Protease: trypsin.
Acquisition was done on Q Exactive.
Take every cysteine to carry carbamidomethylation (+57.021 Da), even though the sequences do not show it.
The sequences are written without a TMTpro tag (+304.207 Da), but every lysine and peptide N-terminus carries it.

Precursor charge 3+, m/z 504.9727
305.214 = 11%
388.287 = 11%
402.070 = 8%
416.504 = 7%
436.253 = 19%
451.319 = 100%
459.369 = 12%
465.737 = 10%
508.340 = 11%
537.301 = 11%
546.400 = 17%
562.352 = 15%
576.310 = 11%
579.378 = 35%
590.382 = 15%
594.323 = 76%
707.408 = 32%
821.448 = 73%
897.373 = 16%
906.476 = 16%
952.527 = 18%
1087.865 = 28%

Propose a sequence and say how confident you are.
MTGLNLQK, probability 99%

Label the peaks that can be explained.
y1	451.319
y2	579.378
b1	436.253
b2	537.301
b3	594.323
b4	707.408
b5	821.448
y2-NH3	562.352
b3-H2O	576.310
cleaved tag	305.214

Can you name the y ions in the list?
y1 and y2.